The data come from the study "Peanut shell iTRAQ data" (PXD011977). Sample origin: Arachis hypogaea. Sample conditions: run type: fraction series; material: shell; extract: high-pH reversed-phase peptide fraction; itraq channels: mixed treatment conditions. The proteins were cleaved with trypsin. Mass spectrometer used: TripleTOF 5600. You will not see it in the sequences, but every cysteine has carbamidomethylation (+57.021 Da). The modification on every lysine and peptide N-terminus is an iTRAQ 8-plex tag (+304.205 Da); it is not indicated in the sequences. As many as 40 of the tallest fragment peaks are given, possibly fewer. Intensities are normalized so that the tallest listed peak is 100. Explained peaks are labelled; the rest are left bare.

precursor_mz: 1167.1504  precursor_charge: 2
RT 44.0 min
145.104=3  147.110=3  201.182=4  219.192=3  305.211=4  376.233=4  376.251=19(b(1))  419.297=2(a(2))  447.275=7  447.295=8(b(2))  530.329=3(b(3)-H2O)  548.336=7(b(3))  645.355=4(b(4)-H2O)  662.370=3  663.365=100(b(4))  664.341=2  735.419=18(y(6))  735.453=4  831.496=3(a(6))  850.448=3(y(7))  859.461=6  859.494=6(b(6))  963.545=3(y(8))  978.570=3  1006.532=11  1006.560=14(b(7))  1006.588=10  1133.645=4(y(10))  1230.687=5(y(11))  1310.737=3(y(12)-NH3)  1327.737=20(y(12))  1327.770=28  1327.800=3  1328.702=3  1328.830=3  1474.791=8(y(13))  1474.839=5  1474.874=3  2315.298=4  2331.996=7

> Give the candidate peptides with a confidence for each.
AATDPVFPPGIIDVYGIQR (confident)

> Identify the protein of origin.
NAD(P)-binding domain-containing protein (Ahy_B10g104655, A0A444X673), residues 289 to 307 (shared; other genes: 1).

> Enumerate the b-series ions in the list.
b1, b2, b3, b4, b6 and b7.

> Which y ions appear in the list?
y6, y7, y8, y10, y11, y12 and y13.

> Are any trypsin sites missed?
It has none.